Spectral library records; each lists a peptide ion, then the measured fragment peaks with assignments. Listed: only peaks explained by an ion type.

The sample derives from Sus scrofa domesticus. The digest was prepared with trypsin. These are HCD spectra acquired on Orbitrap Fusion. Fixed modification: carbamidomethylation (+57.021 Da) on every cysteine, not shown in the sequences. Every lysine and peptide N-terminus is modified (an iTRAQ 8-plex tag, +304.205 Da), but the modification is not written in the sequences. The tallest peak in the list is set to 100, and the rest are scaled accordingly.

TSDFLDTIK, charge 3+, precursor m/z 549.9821
189.088 6 internal DT-CO
199.070 3 internal DT-H2O
217.081 4 internal DT
229.118 7 internal LD
406.254 11 b1
451.313 96 y1
493.287 5 b2
564.397 18 y2
590.302 9 b3-H2O
608.315 100 b3
665.446 8 y3
727.389 15 a4
737.368 3 b4-H2O
755.383 50 b4
762.464 4 y4-H2O
780.477 7 y4
868.470 8 b5
983.496 16 b6
1066.526 7 b7-H2O
How sure: confident

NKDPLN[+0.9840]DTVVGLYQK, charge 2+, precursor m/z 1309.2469
419.252 19 b1
451.315 47 y1
562.342 8 y2-NH3
579.373 12 y2
742.440 17 y3
745.396 10 b8-H2O++
754.419 12 b8++
794.928 7 b9-H2O++
803.941 17 b9++
851.559 13 b2
853.495 10 b10++
881.990 15 b11++
912.541 25 y5
966.573 100 b3
1011.614 10 y6
1211.712 7 y8
1291.763 11 b6
1300.245 7 precursor-H2O++
1406.750 10 b7
1651.948 10 y12
How sure: probable